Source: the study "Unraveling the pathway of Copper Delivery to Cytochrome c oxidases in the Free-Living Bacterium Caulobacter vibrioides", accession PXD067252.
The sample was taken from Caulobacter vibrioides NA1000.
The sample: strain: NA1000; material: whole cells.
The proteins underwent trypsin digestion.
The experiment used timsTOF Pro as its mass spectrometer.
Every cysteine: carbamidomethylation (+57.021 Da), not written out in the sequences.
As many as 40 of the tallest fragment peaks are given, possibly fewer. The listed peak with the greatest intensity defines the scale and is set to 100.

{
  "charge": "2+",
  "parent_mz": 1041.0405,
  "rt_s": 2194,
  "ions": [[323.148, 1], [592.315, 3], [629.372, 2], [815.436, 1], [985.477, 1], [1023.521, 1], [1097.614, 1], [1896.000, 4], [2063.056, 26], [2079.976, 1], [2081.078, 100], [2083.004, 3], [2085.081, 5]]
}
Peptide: QGHVGLTYEPALADGALAAAR (prob. 0.90)
Mods: none | Calculated mass: 2080.0702 Da | Precursor error: -1.8 ppm | Intensity explained: 75% | Bond coverage: 6 of 20 | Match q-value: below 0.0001 | Measured neutral mass: 2080.066 Da | Order taken from the database: Q1-G2, V4-L6, T7-E9, P10-L12, A13-D14, G15-R21
What each peak is: b(3) 323.148; b(6) 592.315; y(7) 629.372; y(9) 815.436; b(9) 985.477; y(19) 1896.000; precursor 2081.078